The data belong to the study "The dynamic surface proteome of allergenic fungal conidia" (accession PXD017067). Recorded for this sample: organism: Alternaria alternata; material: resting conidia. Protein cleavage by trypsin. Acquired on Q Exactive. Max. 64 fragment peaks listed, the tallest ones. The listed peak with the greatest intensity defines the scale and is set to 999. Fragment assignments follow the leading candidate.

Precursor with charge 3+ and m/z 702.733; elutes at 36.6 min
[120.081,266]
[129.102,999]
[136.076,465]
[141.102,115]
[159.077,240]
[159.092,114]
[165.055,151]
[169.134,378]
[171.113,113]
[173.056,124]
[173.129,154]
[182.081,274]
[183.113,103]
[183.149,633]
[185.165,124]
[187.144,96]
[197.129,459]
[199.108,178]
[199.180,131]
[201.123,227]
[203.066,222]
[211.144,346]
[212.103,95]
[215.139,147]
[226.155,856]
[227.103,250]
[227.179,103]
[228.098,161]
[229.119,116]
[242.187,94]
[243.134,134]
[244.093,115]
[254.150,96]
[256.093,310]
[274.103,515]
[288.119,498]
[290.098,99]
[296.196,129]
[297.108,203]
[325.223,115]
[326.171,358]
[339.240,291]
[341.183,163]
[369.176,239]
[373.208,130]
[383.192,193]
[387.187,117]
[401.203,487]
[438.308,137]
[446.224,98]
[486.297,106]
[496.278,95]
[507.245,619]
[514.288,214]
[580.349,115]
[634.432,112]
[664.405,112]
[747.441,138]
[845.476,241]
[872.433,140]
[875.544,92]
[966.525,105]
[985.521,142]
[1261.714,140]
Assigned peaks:
ion	m/z
y1+	182.08
y2+	297.11
y4+	507.25
y7+	845.48
b2+	173.06
b3+	274.10
b4+	387.19
b9+	966.53
b12+	1261.71
b3-H2O+	256.09
b4-H2O+	369.18
int(PVV)	296.20
int(VPK)	325.22
int(EPV)	326.17
int(IKP)	339.24
int(VPKI)	438.31
int(PVVPKI)	634.43
int(PKIPID)	664.41
imm. Y	136.08
Potential peptides:
#1 DGTIKPKPEPVVPKIPIDY [90%]
Molecular formula: C99H160N22O28
Explained intensity: 32%
Backbone bonds with an ion: 8 of 18
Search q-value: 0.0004
Source protein: ATP citrate synthase (AA0117_g248, A0A177DSC4)
Neutral mass: 2105.177 Da